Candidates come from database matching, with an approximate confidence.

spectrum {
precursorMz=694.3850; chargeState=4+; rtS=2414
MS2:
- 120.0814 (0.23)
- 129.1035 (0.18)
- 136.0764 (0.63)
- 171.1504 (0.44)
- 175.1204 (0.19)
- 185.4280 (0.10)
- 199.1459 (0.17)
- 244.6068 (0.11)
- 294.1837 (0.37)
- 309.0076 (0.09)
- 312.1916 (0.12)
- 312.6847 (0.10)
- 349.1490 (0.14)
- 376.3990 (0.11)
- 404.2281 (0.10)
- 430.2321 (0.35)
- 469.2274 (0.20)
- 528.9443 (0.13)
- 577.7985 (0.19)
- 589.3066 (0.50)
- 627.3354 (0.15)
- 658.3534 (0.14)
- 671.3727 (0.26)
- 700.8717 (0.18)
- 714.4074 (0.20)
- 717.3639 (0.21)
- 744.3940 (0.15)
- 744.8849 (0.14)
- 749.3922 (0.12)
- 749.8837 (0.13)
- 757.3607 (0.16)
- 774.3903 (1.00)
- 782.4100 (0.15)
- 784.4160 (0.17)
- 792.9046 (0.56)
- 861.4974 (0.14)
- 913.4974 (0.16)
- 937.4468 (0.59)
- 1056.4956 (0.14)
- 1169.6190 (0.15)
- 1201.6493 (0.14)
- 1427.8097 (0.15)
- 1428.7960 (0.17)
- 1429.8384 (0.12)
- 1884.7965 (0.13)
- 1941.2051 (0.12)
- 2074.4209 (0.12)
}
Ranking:
#1 VVSNFIIQALRGEPLTVYGQGQQTR, probability 90%
Modified residues: none; Calculated mass: 2773.4875 Da; Mass error: +8.4 ppm; Matched intensity: 52%; Bond coverage: 8 of 24; From protein: UDP-glucuronate decarboxylase (C3Y92_03565, A0A4P6HMN3); Order taken from the database: S3-E13, P14-V17, G21-Q22, Q23-T24
Identified fragments: 175.1204 y1 | 404.2281 y3 | 589.3066 y5 | 717.3639 y6 | 774.3903 y7 | 937.4468 y8 | 469.2274 y8^2 | 199.1459 b2 | 1427.8097 b13 | 714.4074 b13^2 | 757.3607 y7-17 | 861.4974 b16-17^2 | 171.1504 a2 | 294.1837 internal PLT-18 | 312.1916 internal PLT | 120.0814 imm F | 136.0764 imm Y

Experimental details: Conditions of this sample: material: cells; genotype: wild type; treatment: electron donor: ethanol; dose: 20 mM; medium: sulfate basal medium with cobalt and vitamin B12; time: mid-exponential phase. Digestion: trypsin. These are HCD spectra acquired on Orbitrap Exploris 480.